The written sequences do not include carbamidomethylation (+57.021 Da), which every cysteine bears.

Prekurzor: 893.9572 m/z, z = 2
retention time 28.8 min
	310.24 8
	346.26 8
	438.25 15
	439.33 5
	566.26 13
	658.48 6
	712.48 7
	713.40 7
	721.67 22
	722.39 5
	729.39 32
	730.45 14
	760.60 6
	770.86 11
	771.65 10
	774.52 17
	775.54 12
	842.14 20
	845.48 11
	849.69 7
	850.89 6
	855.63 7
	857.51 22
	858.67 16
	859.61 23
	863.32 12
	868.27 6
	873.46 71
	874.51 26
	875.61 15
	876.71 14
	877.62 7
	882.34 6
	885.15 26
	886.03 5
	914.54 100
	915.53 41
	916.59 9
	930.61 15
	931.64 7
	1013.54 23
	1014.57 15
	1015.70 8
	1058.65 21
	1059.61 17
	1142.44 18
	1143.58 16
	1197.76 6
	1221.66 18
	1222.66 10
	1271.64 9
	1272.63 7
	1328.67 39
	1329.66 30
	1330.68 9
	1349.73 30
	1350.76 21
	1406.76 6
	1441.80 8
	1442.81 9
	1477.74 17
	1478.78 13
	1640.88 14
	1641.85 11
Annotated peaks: 310.24 y2, 346.26 b3, 438.25 y4, 439.33 y4 M+1, 566.26 y5, 721.67 y13 2+, 729.39 y6, 730.45 y6 M+1, 770.86 y14 2+, 774.52 b7, 845.48 a8, 855.63 b8-H2O, 857.51 y7, 873.46 b8, 874.51 b8 M+1, 885.15 precursor-H2O 2+, 914.54 y8, 915.53 y8 M+1, 930.61 b9, 931.64 b9 M+1, 1013.54 y9, 1014.57 y9 M+1, 1058.65 b10, 1059.61 b10 M+1, 1221.66 b11, 1222.66 b11 M+1, 1271.64 y11, 1272.63 y11 M+1, 1328.67 y12, 1329.66 y12 M+1, 1349.73 b12, 1350.76 b12 M+1, 1406.76 b13, 1441.80 y13, 1477.74 b14, 1478.78 b14 M+1, 1640.88 b15, 1641.85 b15 M+1
Sequences that fit:
  VFVIGEEVGQYQGAYK: 99%
Mods: none
Formula: C83H123N19O25
Matched intensity: 75%
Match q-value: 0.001
Protein match: Pyruvate dehydrogenase E1 component subunit beta (LINF_250023800, A0A6L0XQK2)
Location: 45-60
Taxon: Leishmania infantum

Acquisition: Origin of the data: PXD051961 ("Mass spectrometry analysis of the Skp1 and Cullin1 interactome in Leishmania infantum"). The origin of the sample is Leishmania infantum. Experimental condition: material: promastigote cells; genotype: parental Cas9 T7 (untagged control); treatment: anti-myc pull-down, no bait (control); extract: anti-myc immunoprecipitate, on-bead tryptic digest. The protein sample was treated with trypsin for digestion. Instrument: LTQ Orbitrap Velos; fragmentation: CID. MS2 resolution: low (0.5 m/z tolerance).